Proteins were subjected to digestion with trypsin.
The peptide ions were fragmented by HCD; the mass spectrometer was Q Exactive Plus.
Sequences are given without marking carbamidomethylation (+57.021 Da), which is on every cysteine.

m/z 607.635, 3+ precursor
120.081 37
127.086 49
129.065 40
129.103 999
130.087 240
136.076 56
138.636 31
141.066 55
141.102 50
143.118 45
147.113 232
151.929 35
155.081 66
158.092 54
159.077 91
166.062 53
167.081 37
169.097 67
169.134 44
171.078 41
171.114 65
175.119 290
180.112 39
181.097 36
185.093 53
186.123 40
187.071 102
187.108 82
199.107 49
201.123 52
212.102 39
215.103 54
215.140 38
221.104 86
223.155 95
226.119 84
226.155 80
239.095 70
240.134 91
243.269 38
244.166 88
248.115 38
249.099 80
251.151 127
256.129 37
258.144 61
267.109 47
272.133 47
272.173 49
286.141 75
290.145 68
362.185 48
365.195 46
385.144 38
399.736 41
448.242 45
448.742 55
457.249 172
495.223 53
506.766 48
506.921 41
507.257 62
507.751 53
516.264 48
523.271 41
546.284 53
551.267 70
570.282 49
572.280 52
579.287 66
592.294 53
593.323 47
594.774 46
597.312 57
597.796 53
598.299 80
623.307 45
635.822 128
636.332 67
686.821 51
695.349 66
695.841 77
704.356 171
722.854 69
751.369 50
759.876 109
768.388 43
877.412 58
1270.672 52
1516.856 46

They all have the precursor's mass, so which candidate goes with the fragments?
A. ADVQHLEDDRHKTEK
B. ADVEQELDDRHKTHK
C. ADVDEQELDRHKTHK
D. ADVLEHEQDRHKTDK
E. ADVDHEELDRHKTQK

The answer is A, ADVQHLEDDRHKTEK. How many b and y ions match? 11 for A, 4 for B, 4 for C, 4 for D and 4 for E.

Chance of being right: 0.99
Fragment ions: 147.113 is y1, 399.736 is y6^2, 457.249 is y7^2, 579.287 is y9^2, 635.822 is y10^2, 704.356 is y11^2, 768.388 is y12^2, 187.071 is b2, 286.141 is b3, 551.267 is b5, 722.854 is b12^2, 129.103 is y1-H2O, 130.087 is y1-NH3, 448.242 is y7-H2O^2, 448.742 is y7-NH3^2, 570.282 is y9-H2O^2, 695.349 is y11-H2O^2, 695.841 is y11-NH3^2, 759.876 is y12-NH3^2, 159.077 is a2, 258.144 is a3, 365.195 is int VQH, 495.223 is int HLED